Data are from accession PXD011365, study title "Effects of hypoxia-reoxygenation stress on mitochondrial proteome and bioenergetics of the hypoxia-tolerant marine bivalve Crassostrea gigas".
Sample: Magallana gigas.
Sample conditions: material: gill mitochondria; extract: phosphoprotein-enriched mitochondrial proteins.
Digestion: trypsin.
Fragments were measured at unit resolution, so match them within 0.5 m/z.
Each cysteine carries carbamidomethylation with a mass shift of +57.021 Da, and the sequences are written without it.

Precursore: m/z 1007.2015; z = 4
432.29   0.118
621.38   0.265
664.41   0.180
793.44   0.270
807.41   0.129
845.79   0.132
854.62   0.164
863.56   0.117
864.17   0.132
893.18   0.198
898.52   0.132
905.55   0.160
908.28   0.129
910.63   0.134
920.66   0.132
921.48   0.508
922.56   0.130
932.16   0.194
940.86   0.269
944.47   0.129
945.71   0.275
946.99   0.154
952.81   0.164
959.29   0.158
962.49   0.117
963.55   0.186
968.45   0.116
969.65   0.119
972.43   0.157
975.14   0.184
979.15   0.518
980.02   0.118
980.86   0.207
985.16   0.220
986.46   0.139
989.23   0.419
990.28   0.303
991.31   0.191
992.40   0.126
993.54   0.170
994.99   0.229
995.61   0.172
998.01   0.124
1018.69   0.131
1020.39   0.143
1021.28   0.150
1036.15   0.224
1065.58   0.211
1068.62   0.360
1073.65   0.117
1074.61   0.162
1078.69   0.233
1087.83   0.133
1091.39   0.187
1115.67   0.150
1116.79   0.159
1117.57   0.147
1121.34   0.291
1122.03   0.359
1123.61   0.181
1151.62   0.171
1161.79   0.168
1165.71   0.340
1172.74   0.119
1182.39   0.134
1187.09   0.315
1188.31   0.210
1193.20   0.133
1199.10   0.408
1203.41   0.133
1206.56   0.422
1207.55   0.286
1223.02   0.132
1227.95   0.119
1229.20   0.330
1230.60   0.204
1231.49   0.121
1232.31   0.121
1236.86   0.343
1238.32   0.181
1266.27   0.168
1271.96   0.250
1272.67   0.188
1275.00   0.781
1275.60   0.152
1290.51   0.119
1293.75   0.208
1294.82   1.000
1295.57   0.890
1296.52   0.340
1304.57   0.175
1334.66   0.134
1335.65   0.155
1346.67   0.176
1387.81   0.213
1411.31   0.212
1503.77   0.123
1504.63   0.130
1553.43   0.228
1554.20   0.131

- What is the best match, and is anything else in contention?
  VIEADDEDGGWVDTHHFPDPGTTSLQDAVQEMTLDGK (0.99)

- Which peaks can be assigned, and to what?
  y4 432.29, y6 664.41, y7 793.44, y8 921.48, y8 M+1 922.56, b9 944.47, b17++ 962.49, b27+++ 979.15, y9 1020.39, b19++ 1068.62, y10 1091.39, b22-H2O++ 1187.09, b33+++ 1199.10, y11 1206.56, y11 M+1 1207.55, y34+++ 1229.20, b34+++ 1236.86, b35+++ 1275.00, y12 1334.66, b25++ 1346.67, b28++ 1503.77, b29++ 1553.43

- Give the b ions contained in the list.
  b9, b17, b19, b25, b27, b28, b29, b33, b34 and b35.

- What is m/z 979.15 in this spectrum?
  m/z 979.15 is b27+++: the first 27 residues (VIEADDEDGGWVDTHHFPDPGTTSLQD), charge 3+.

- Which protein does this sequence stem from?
  Ubiquitin-like-conjugating enzyme ATG3 (CGI_10024759, K1R934), residues 98 to 134; number of other genes with the same peptide: 1.